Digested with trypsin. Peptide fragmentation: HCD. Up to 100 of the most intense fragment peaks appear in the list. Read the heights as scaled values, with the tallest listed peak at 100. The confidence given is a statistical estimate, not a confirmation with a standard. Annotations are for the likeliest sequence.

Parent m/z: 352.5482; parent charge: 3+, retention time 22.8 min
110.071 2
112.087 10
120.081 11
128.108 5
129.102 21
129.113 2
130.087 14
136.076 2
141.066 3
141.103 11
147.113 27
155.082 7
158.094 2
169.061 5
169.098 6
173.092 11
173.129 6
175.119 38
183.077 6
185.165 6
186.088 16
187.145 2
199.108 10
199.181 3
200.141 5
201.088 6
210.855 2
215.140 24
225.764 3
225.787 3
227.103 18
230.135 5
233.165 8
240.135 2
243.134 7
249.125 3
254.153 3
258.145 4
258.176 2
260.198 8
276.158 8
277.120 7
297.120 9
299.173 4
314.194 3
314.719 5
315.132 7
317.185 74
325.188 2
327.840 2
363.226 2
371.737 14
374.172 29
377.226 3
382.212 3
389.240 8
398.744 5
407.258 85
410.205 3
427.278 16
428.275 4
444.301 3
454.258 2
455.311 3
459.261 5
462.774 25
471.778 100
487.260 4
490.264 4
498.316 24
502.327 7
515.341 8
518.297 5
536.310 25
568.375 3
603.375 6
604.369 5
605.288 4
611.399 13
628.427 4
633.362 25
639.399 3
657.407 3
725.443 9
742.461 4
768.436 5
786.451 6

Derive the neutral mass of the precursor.
1054.623 Da, where the mass equals 3 times (m/z − 1.00728).

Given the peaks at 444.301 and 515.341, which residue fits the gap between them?
Measured gap 71.040 versus residue mass 71.037: a match to alanine (A).

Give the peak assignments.
y1 at 175.119, y3 at 444.301, y4 at 515.341, y4²⁺ at 258.176, y5 at 628.427, y5²⁺ at 314.719, y6 at 742.461, y6²⁺ at 371.737, y7²⁺ at 407.258, y8²⁺ at 471.778, b2 at 243.134, y1-NH3 at 158.094, y2-NH3 at 314.194, y3-NH3 at 427.278, y4-NH3 at 498.316, y5-NH3 at 611.399, y6-NH3 at 725.443, y6-NH3²⁺ at 363.226, y7-NH3²⁺ at 398.744, y8-H2O²⁺ at 462.774, b4-H2O at 410.205, a2 at 215.140, internal EA-CO at 173.092, internal EA-H2O at 183.077, internal AN at 186.088, internal EA at 201.088, internal EAN-H2O at 297.120, internal ANL at 299.173, internal EAN at 315.132, immonium R-NH3 at 112.087, immonium R at 129.113

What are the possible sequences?
1. IEANLALRR [0.99]

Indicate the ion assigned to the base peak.
The ion at m/z 471.778 is y8²⁺, corresponding to the last 8 residues (EANLALRR), charge 2+.

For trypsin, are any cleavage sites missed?
The count is 1, after R8.

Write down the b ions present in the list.
b2.

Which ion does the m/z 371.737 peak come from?
The signal at m/z 371.737 is annotated y6²⁺: the last 6 residues (NLALRR), charge 2+.